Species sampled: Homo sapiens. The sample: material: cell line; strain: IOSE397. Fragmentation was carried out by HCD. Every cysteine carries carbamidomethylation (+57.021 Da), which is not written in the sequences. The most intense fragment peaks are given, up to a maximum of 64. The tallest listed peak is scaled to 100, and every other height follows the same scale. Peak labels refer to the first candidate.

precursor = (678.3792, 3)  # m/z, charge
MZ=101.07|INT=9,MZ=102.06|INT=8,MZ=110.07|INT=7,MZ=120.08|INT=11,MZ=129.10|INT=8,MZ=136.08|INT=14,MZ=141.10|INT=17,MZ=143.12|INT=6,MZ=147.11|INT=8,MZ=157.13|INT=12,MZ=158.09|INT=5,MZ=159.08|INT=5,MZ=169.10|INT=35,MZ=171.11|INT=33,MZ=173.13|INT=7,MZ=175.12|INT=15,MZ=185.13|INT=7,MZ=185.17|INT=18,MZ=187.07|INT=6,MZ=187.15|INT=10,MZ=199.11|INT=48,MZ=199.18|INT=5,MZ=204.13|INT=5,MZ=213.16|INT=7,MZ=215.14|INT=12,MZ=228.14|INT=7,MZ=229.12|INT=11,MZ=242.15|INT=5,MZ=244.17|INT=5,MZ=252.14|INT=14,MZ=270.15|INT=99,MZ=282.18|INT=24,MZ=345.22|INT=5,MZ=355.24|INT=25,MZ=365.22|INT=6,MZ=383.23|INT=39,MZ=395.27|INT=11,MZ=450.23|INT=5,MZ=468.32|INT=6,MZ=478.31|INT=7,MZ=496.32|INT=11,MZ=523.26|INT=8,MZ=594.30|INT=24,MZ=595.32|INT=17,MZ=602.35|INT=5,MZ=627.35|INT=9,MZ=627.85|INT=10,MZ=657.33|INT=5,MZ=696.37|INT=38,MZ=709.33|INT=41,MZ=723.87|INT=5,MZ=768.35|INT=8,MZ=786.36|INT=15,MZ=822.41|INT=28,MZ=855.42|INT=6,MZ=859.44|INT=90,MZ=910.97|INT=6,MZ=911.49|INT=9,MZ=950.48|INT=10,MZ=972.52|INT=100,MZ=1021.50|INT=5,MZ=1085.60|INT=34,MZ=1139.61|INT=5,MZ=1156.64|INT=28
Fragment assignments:
175.12  y1
345.22  y3
595.32  y5
696.37  y6
859.44  y7
972.52  y8
1085.60  y9
1156.64  y10
627.35  y11(2+)
158.09  y1-NH3
1139.61  y10-NH3
252.14  internal TPA-H2O
270.15  internal TPA
282.18  internal PAI
383.23  internal TPAI
395.27  internal PAIL
136.08  Y immonium
627.85  y11(2+) isotope
First choice: PKPNNKTPAILYTYSGLR - very high
PTMs: none
Elemental formula: C93H149N25O26
Calculated mass: 2032.1106 Da
Mass error: +2.6 ppm
Cleavages seen: 9 of 17
Source protein: Cleavage and polyadenylation specificity factor subunit 7 (CPSF7, Q8N684)
Position in protein: 61-78
Measured neutral mass: 2032.116 Da